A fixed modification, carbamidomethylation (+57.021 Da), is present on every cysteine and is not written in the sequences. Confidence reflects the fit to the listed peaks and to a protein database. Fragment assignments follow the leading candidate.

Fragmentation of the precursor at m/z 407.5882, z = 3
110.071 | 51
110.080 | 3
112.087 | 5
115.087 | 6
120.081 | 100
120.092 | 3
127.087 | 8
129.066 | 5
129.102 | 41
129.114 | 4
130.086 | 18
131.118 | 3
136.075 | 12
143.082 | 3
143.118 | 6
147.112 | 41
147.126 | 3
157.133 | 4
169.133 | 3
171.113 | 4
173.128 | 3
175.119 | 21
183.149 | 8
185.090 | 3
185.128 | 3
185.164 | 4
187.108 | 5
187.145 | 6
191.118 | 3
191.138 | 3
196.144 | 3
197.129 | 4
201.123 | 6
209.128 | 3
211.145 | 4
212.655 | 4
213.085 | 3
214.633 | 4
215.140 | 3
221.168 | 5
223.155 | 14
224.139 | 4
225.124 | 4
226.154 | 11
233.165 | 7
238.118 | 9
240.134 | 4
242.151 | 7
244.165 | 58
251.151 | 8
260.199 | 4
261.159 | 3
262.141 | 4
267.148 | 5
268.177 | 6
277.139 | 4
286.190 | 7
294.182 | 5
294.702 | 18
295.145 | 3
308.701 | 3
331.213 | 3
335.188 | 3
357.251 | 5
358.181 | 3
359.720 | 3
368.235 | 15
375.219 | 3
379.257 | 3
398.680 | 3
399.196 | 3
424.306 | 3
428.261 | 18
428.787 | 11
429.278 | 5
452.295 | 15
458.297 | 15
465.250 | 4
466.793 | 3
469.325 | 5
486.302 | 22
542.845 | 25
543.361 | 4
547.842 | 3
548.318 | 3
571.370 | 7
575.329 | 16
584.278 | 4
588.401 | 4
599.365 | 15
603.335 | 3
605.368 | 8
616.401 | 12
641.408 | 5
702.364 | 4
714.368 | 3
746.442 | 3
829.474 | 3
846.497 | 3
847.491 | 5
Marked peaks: {"147.112": "y1+", "244.165": "y2+", "357.251": "y3+", "458.297": "y4+", "605.368": "y5+", "469.325": "b4+", "616.401": "b5+", "308.701": "b5++", "129.102": "y1-H2O+", "130.086": "y1-NH3+", "226.154": "y2-H2O+", "294.182": "y5-H2O++", "268.177": "b2-NH3+", "191.138": "b3-NH3++", "452.295": "b4-NH3+", "599.365": "b5-NH3+", "746.442": "b6-NH3+", "846.497": "b7-H2O+", "847.491": "b7-NH3+", "588.401": "a5+", "112.087": "imm. R-NH3", "120.081": "imm. F", "129.114": "imm. R"}
Sequences that fit:
1. KRIAFFTLPK (99%)
Modified residues: none
Monoisotopic mass: 1219.7441 Da
Mass error: -1.1 ppm
Explained intensity: 44%
Backbone bonds with an ion: 6 of 9
Protein match: Regulator of nonsense transcripts 1 (Upf1, Q9EPU0)
Residues: 335-344
Protein's organism: Mus musculus
Order taken from the database: K1-A4

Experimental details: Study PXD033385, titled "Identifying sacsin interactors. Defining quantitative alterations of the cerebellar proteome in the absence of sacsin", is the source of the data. The study's record names Homo sapiens and Mus musculus. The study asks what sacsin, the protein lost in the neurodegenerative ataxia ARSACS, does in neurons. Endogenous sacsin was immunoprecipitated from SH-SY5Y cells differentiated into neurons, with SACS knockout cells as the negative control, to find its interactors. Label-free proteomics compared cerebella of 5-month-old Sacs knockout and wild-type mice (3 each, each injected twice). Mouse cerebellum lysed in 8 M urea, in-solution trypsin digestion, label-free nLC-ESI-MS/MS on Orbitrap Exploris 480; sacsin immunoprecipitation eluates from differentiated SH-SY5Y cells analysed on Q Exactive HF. Sample details: strain: C57BL/6; material: cerebellum; genotype: wild type; extract: whole tissue lysate (8 M urea); method: Orbitrap Exploris 480. Proteolytic enzyme: trypsin. The spectra were recorded with HCD fragmentation.